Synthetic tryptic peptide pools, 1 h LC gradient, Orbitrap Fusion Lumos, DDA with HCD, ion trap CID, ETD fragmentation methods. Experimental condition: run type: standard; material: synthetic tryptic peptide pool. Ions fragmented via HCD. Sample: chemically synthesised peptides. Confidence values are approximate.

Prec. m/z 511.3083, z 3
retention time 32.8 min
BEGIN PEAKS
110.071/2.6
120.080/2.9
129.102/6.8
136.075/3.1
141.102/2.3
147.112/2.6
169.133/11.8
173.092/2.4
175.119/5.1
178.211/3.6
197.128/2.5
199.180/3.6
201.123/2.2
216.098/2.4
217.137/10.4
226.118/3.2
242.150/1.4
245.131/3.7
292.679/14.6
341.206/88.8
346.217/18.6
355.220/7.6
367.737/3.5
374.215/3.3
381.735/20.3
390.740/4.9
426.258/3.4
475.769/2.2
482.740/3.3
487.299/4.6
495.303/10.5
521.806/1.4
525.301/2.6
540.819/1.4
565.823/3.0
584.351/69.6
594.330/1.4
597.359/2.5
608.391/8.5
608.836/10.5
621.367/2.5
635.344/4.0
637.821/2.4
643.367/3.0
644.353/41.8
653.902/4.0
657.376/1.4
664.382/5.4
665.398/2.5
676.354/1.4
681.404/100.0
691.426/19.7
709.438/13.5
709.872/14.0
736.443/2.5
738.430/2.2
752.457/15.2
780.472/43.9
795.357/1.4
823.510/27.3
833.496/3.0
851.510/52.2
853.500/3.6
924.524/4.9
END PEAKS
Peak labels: y1 +R (175.12); y3 +QA (374.22); y4 +L (487.30); y5 +P (584.35); y5^2 (292.68); y6 +P (681.40); y6^2 (341.21); y9 +TAA (924.52); b4 (495.30); b5 +L (608.39); b6 +T (709.44); b6^2 (355.22); b7 +A (780.47); b7^2 (390.74); b8 +A (851.51); b8^2 (426.26); y6-17 (664.38); b6-18 (691.43); b6-18^2 (346.22); b7-18^2 (381.74); b8-18 (833.50); a8 (823.51); int(TA) (173.09); int(PQ) (226.12); int(QL) (242.15)
Peptide call: RPQLLTAAPPLQAR
ID confidence: near certain, 99%
Modifications: none
Theoretical neutral mass: 1530.8994 Da
Explained intensity: 73%
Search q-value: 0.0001
Observed mass: 1530.903 Da
Order taken from the database: R1-L4, Q12-A13